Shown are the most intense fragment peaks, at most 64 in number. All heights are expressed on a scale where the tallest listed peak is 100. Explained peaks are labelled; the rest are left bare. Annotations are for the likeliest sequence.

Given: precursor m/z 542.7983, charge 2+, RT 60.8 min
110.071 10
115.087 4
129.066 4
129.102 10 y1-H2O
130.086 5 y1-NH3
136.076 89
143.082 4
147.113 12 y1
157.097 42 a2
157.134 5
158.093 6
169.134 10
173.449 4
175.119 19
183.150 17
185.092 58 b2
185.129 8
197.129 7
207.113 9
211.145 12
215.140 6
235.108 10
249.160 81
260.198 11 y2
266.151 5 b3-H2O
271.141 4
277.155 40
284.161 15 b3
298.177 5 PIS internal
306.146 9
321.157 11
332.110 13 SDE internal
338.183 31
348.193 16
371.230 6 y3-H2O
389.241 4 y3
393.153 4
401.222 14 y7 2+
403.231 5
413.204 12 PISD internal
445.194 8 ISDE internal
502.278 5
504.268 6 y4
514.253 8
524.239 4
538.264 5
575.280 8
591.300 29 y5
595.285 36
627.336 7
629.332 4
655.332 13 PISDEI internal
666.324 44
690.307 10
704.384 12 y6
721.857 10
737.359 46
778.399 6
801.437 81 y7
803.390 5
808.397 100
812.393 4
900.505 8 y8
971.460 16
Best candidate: SPVPISDEIK
P(correct): 99%
Matched intensity: 33%
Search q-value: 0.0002
Taxon: Fusobacterium nucleatum
Another precursor seems to contribute: LYAAAGAEYR (2+), giving y1 at 175.119 | b2 at 277.155 | y2 at 338.183 | b3 at 348.193 | y4 at 538.264 | y5 at 595.285 | y6 at 666.324 | y7 at 737.359 | y8 at 808.397 | y9 at 971.460

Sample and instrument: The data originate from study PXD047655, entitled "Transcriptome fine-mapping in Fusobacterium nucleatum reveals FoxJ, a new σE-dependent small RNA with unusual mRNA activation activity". The biological source of the sample is Fusobacterium nucleatum subsp. nucleatum ATCC 23726. Recorded for this sample: strain: ATCC 23726; material: cells; genome: NZ_CP028109.1. Protease used: trypsin. Spectra were acquired by HCD fragmentation; the instrument was Orbitrap Fusion.